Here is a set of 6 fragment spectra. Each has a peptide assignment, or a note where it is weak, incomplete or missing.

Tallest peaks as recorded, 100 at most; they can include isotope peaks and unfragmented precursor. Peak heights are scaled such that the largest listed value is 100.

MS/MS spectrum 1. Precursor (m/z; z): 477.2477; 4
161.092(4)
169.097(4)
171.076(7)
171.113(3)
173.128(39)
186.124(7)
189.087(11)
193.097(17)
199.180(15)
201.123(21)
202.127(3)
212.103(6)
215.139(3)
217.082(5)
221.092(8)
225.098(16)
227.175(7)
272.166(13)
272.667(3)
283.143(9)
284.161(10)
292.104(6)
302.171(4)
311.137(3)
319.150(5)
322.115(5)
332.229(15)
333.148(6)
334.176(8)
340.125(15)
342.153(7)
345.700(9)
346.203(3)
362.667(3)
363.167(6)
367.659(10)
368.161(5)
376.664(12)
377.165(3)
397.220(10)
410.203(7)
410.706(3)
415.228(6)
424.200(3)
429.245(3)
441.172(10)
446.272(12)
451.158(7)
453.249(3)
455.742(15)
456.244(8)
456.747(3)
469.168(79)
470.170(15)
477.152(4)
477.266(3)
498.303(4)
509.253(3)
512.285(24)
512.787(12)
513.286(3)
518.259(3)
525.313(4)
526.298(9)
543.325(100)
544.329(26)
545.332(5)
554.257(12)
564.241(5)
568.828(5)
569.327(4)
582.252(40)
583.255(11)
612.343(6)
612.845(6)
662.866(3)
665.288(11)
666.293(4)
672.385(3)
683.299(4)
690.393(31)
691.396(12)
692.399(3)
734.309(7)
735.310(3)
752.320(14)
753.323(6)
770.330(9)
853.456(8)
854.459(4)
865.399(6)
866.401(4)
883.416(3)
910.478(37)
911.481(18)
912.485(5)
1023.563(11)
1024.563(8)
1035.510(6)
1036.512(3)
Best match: HSDELTSLLGYFPNK[Carbamidomethyl]K
Certainty: 65%
Competing matches: HSDELTSLLGYFPNKK[Carbamidomethyl] (confidence 10%); none of these (confidence 25%)
Fragment annotation for the first candidate: 161.092 -> int. TS-CO, 171.076 -> int. TS-H2O, 171.113 -> int. LG, 173.128 -> int. SL-CO, 189.087 -> int. TS, 193.097 -> int. GY-CO, 199.180 -> int. LL-CO, 201.123 -> int. SL, 202.127 -> int. SL isotope, 212.103 -> int. PN, 215.139 -> int. LT, 221.092 -> int. GY, 225.098 -> b2, 227.175 -> int. LL, 272.166 -> y4 2+, 272.667 -> y4 2+ isotope, 283.143 -> int. YF-CO, 284.161 -> int. LTS-H2O, 302.171 -> int. LTS, 311.137 -> int. YF, 322.115 -> b3-H2O, 332.229 -> y2, 333.148 -> b6-H2O 2+, 334.176 -> int. LGY, 340.125 -> b3, 342.153 -> b6 2+, 345.700 -> y5 2+, 346.203 -> y5 2+ isotope, 368.161 -> int. GYF, 376.664 -> b7-H2O 2+, 377.165 -> b7-H2O 2+ isotope, 397.220 -> int. PNK[Carbamidomethyl], 429.245 -> y3-NH3, 441.172 -> a4, 446.272 -> y3, 451.158 -> b4-H2O, 455.742 -> y7 2+, 456.244 -> y7 2+ isotope, 456.747 -> y7 2+ 2nd isotope, 469.168 -> b4, 470.170 -> b4 isotope, 512.285 -> y8 2+, 512.787 -> y8 2+ isotope, 513.286 -> y8 2+ 2nd isotope, 518.259 -> b10-H2O 2+, 525.313 -> y4-H2O, 526.298 -> y4-NH3, 543.325 -> y4, 544.329 -> y4 isotope, 545.332 -> y4 2nd isotope, 554.257 -> a5, 564.241 -> b5-H2O, 568.828 -> y9 2+, 569.327 -> y9 2+ isotope, 582.252 -> b5, 583.255 -> b5 isotope, 612.343 -> y10 2+, 612.845 -> y10 2+ isotope, 662.866 -> y11 2+, 665.288 -> b6-H2O, 666.293 -> b6-H2O isotope, 683.299 -> b6, 690.393 -> y5, 691.396 -> y5 isotope, 692.399 -> y5 2nd isotope, 752.320 -> b7-H2O, 753.323 -> b7-H2O isotope, 770.330 -> b7, 853.456 -> y6, 854.459 -> y6 isotope, 865.399 -> b8-H2O, 866.401 -> b8-H2O isotope, 883.416 -> b8, 910.478 -> y7, 911.481 -> y7 isotope, 912.485 -> y7 2nd isotope, 1023.563 -> y8, 1024.563 -> y8 isotope, 1035.510 -> b10-H2O, 1036.512 -> b10-H2O isotope

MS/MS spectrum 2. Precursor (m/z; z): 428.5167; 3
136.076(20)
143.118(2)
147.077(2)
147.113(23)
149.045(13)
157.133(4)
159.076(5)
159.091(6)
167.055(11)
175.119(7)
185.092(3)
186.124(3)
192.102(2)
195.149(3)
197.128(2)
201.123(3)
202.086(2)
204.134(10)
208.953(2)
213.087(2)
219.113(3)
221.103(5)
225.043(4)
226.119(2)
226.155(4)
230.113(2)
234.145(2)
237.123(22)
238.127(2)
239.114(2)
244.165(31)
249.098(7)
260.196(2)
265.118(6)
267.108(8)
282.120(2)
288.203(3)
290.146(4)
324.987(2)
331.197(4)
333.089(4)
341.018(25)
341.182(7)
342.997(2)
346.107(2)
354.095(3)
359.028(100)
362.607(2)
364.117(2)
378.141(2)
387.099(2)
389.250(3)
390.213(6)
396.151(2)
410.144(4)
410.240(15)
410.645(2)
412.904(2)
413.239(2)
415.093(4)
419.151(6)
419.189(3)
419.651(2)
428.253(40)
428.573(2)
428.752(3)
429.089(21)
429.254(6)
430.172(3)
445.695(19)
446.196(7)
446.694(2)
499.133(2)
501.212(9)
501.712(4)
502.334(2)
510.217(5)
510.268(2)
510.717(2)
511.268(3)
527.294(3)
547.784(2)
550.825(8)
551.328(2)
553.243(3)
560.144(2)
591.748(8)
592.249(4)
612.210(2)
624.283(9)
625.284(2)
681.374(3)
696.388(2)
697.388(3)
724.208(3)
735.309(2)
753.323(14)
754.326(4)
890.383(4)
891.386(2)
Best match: TYEHEAM[Dioxidation]WGK
Certainty: 90%
Fragment annotation: 136.076 -> Imm-Y, 147.113 -> y1, 159.091 -> Imm-W, 186.124 -> y2-H2O, 204.134 -> y2, 237.123 -> a2, 238.127 -> a2 isotope, 265.118 -> b2, 346.107 -> int. EAM[Dioxidation]-H2O, 364.117 -> int. EAM[Dioxidation], 378.141 -> int. EHE-H2O, 390.213 -> y3, 396.151 -> int. EHE, 430.172 -> int. YEH, 445.695 -> y7 2+, 446.196 -> y7 2+ isotope, 446.694 -> y7 2+ 2nd isotope, 501.212 -> y8-H2O 2+, 501.712 -> y8-H2O 2+ isotope, 510.217 -> y8 2+, 510.717 -> y8 2+ isotope, 553.243 -> y4, 591.748 -> y9 2+, 592.249 -> y9 2+ isotope, 624.283 -> y5, 625.284 -> y5 isotope, 735.309 -> y6-H2O, 753.323 -> y6, 754.326 -> y6 isotope, 890.383 -> y7, 891.386 -> y7 isotope

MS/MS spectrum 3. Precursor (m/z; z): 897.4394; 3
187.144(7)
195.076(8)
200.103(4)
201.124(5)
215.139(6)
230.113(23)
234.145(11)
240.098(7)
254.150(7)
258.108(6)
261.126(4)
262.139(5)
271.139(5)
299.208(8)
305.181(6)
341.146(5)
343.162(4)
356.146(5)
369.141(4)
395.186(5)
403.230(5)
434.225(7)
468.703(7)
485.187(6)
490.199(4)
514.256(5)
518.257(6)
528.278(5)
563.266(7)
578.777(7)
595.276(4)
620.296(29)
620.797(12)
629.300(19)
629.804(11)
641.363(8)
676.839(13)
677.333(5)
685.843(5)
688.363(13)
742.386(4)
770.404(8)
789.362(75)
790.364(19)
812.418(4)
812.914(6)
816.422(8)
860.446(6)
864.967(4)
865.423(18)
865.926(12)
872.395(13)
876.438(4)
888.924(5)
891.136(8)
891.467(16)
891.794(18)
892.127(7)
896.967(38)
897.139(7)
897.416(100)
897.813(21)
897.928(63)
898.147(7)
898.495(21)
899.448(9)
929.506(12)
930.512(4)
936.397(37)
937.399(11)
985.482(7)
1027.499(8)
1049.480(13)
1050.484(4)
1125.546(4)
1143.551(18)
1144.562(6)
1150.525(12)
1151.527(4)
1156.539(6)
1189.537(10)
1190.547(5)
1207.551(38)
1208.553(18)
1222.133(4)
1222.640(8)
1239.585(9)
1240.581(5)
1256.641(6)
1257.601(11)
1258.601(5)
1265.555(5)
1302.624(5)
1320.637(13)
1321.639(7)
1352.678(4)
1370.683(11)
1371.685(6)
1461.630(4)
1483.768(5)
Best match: LK[Carbamidomethyl]NDIEEQETLLGTIM[Oxidation]PEEESAK
Certainty: 70%
Competing matches: none of these (confidence 30%)
Fragment annotation: 187.144 -> int. TL-CO, 201.124 -> y2-NH3, 215.139 -> int. TL, 230.113 -> int. EQ-CO, 240.098 -> int. EQ-H2O, 258.108 -> int. EQ, 261.126 -> int. IM[Oxidation], 299.208 -> b2, 305.181 -> y3, 343.162 -> int. NDI, 356.146 -> int. PEE, 395.186 -> y7 2+, 434.225 -> y4, 468.703 -> y8 2+, 485.187 -> int. PEEE, 514.256 -> b8 2+, 528.278 -> b4, 563.266 -> y5, 578.777 -> b9 2+, 595.276 -> y11-H2O 2+, 620.296 -> b10-H2O 2+, 620.797 -> b10-H2O 2+ isotope, 629.300 -> b10 2+, 629.804 -> b10 2+ isotope, 641.363 -> b5, 676.839 -> b11-H2O 2+, 685.843 -> b11 2+, 742.386 -> b12 2+, 770.404 -> b6, 789.362 -> y7, 790.364 -> y7 isotope, 812.418 -> b14-H2O 2+, 812.914 -> b14-NH3 2+, 872.395 -> y8-CH4SO, 899.448 -> b7, 936.397 -> y8, 937.399 -> y8 isotope, 985.482 -> y9-CH4SO, 1027.499 -> b8, 1049.480 -> y9, 1050.484 -> y9 isotope, 1143.551 -> y11-CH4SO, 1144.562 -> y11-CH4SO isotope, 1150.525 -> y10, 1151.527 -> y10 isotope, 1156.539 -> b9, 1189.537 -> y11-H2O, 1190.547 -> y11-H2O isotope, 1207.551 -> y11, 1208.553 -> y11 isotope, 1239.585 -> b10-H2O, 1240.581 -> b10-H2O isotope, 1256.641 -> y12-CH4SO, 1257.601 -> b10, 1258.601 -> b10 isotope, 1302.624 -> y12-H2O, 1320.637 -> y12, 1321.639 -> y12 isotope, 1352.678 -> b11-H2O, 1370.683 -> b11, 1371.685 -> b11 isotope, 1483.768 -> b12

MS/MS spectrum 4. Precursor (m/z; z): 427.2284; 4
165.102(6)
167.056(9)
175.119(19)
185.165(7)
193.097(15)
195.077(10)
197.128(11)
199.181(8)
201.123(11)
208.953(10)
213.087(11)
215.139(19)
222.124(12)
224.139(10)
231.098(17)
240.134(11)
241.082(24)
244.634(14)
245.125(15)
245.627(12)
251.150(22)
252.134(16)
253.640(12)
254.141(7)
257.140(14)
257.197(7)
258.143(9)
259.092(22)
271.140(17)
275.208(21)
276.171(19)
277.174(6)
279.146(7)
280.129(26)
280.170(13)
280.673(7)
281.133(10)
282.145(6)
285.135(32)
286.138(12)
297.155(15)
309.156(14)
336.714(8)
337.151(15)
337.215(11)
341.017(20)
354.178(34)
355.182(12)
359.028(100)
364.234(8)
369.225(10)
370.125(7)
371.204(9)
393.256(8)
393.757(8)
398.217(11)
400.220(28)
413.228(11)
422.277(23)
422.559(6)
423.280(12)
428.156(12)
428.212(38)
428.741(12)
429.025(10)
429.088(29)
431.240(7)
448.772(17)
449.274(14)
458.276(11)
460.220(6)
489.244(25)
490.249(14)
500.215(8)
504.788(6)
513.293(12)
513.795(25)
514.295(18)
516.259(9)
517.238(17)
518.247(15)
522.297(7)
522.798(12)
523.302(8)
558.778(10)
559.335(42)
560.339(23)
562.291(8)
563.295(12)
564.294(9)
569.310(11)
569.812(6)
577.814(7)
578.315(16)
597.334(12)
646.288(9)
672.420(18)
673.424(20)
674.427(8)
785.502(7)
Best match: [Carbamidomethyl]-QKGYEEEIIHFKK
Certainty: 40%
Competing matches: QK[Carbamidomethyl]GYEEEIIHFKK (confidence 35%); none of these (confidence 25%)
Fragment annotation for the first candidate: 257.197 -> y2-H2O, 275.208 -> y2, 280.170 -> y4 2+, 280.673 -> y4 2+ isotope, 297.155 -> b2-NH3, 336.714 -> y5 2+, 354.178 -> b3-NH3, 355.182 -> b3-NH3 isotope, 364.234 -> int. IIH, 371.204 -> b3, 393.256 -> y6 2+, 398.217 -> int. IHF, 413.228 -> int. HFK, 422.277 -> y3, 423.280 -> y3 isotope, 448.772 -> y7-H2O 2+, 449.274 -> y7-H2O 2+ isotope, 513.293 -> y8-H2O 2+, 516.259 -> b4-H2O, 517.238 -> b4-NH3, 522.297 -> y8 2+, 559.335 -> y4, 560.339 -> y4 isotope, 577.814 -> y9-H2O 2+, 646.288 -> b5-NH3, 672.420 -> y5, 785.502 -> y6

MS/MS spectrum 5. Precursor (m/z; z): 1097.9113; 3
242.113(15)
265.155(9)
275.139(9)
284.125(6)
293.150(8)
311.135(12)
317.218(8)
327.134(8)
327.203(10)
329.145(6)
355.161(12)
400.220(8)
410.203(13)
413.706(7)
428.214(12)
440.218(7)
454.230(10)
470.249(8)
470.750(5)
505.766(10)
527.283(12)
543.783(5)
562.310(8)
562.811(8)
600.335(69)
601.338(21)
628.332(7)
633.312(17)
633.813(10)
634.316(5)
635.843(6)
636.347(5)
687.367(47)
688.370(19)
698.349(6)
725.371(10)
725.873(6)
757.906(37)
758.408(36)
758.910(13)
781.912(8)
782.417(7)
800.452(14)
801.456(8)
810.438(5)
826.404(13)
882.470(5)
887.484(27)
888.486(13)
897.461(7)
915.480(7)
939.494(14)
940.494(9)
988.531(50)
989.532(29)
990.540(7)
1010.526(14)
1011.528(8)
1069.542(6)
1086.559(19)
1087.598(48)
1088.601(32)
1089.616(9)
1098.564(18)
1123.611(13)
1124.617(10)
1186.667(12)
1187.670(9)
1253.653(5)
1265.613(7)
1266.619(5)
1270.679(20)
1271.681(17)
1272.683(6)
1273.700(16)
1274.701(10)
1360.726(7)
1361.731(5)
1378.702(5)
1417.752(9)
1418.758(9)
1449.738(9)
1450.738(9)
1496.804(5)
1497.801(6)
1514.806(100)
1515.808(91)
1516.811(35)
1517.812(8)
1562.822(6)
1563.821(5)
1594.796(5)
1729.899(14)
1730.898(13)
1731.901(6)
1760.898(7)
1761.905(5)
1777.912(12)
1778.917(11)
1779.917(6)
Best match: no peptide assigned

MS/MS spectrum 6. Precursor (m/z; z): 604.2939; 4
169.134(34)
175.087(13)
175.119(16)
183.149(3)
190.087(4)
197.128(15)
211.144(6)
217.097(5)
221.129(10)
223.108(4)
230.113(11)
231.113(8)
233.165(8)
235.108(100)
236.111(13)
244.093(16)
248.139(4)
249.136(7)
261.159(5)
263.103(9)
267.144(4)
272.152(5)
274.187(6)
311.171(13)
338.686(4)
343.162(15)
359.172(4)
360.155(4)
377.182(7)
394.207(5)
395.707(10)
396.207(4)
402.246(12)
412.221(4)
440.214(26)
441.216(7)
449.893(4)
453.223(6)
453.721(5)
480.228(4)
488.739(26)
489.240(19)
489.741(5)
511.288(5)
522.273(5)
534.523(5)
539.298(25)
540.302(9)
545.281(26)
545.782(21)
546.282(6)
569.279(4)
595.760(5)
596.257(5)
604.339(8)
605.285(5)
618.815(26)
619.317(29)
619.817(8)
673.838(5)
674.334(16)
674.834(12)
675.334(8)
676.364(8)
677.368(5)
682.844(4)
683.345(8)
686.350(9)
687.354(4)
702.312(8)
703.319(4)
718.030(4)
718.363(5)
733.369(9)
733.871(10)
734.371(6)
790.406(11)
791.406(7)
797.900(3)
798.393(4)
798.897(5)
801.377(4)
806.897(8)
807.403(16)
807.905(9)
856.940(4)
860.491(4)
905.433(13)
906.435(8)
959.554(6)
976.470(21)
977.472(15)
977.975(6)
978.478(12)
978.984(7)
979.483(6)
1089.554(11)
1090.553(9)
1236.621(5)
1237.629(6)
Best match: DFPVNEVFTQ[Deamidated]FLADNHHQVR
Certainty: 75%
Competing matches: DFPVNEVFTQFLADNHHQVR with an M+1 precursor (confidence 5%); DFPVN[Deamidated]EVFTQFLADNHHQVR (confidence 5%); none of these (confidence 15%)
Fragment annotation for the first candidate: 169.134 -> int. PV-CO, 175.119 -> y1, 197.128 -> int. PV, 233.165 -> int. FL-CO, 235.108 -> a2, 236.111 -> a2 isotope, 244.093 -> int. NE, 261.159 -> int. FL, 263.103 -> b2, 274.187 -> y2, 311.171 -> int. PVN, 338.686 -> y5 2+, 343.162 -> int. VNE, 360.155 -> b3, 395.707 -> y6 2+, 396.207 -> y6 2+ isotope, 402.246 -> y3, 440.214 -> int. PVNE, 441.216 -> int. PVNE isotope, 453.223 -> y7 2+, 453.721 -> y7 2+ isotope, 480.228 -> y8-NH3 2+, 488.739 -> y8 2+, 489.240 -> y8 2+ isotope, 489.741 -> y8 2+ 2nd isotope, 522.273 -> y4-NH3, 545.281 -> y9 2+, 545.782 -> y9 2+ isotope, 546.282 -> y9 2+ 2nd isotope, 618.815 -> y10 2+, 619.317 -> y10 2+ isotope, 619.817 -> y10 2+ 2nd isotope, 674.334 -> y11-H2O 2+, 674.834 -> y11-H2O 2+ isotope, 675.334 -> y11-H2O 2+ 2nd isotope, 676.364 -> y5, 677.368 -> y5 isotope, 686.350 -> int. PVNEVF, 687.354 -> int. PVNEVF isotope, 702.312 -> b6, 703.319 -> b6 isotope, 718.030 -> y18 3+, 718.363 -> y18 3+ isotope, 790.406 -> y6, 791.406 -> y6 isotope, 798.393 -> y13-H2O 2+, 798.897 -> y13-H2O 2+ isotope, 801.377 -> b7, 807.403 -> y13 2+, 807.905 -> y13 2+ isotope, 905.433 -> y7, 906.435 -> y7 isotope, 976.470 -> y8, 977.472 -> y8 isotope, 978.478 -> y8 2nd isotope, 979.483 -> y8 3rd isotope, 1089.554 -> y9, 1090.553 -> y9 isotope, 1236.621 -> y10, 1237.629 -> y10 isotope

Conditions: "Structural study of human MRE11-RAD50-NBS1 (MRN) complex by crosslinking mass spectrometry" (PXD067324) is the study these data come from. Sample organism: Homo sapiens. The proteins had been digested by trypsin. The peptides were measured on Orbitrap Exploris 480. Fragment peaks have been charge-reduced to 1+ wherever their charge could be determined.